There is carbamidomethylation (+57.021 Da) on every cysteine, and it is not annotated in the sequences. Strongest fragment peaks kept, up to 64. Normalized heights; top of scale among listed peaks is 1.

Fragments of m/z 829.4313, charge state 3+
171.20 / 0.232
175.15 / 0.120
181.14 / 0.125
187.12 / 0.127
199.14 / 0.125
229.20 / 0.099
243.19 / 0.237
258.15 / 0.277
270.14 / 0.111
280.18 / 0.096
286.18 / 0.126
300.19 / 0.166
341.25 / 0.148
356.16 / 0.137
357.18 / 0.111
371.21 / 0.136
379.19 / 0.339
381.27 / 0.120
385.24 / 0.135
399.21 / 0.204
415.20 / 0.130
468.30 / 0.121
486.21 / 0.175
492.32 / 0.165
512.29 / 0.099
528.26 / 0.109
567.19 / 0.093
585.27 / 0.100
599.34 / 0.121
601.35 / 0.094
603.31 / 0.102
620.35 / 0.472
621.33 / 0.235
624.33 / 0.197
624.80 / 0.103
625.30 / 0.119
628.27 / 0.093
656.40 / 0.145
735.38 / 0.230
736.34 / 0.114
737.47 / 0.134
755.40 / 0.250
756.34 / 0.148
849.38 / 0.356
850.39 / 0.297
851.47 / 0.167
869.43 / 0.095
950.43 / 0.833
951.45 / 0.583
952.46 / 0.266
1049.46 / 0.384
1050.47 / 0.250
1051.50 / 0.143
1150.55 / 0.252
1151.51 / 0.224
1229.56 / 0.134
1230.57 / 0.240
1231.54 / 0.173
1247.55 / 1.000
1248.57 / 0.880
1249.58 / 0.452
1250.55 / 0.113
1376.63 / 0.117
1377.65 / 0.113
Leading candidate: ADALDLGVIELEPTVTNDQIGFR (0.99)
Monoisotopic mass: 2485.2700 Da; Error: +0.8 ppm; Share of listed intensity explained: 64%; Cleavages seen: 18 of 22; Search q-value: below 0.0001; Order taken from the database: A1-D2, I9-L11, G21-F22
Ion assignments:
m/z 1247.55: y11
m/z 1248.57: y11 isotope
m/z 950.43: y8
m/z 951.45: y8 isotope
m/z 620.35: y5
m/z 1049.46: y9
m/z 849.38: y7
m/z 379.19: y3
m/z 258.15: b3
m/z 1150.55: y10
m/z 1050.47: y9 isotope
m/z 755.40: b8
m/z 1230.57: y11-NH3
m/z 621.33: y5 isotope
m/z 735.38: y6
m/z 1151.51: y10 isotope
m/z 624.33: y11++
m/z 486.21: b5
m/z 1231.54: y11-NH3 isotope
m/z 492.32: y4
m/z 756.34: b8 isotope
m/z 656.40: b7
m/z 371.21: b4
m/z 187.12: b2
m/z 599.34: b6
m/z 175.15: y1
m/z 1376.63: y12
m/z 736.34: y6 isotope
m/z 1377.65: y12 isotope
m/z 603.31: y5-NH3
m/z 628.27: a7

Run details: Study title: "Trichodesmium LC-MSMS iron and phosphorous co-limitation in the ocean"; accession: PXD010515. This one is from Trichodesmium erythraeum IMS101. Experimental condition: strain: IMS101. Enzyme used for proteolysis: trypsin. The spectra were recorded on Orbitrap Fusion. Low-resolution MS/MS; allow 0.5 m/z on fragment masses.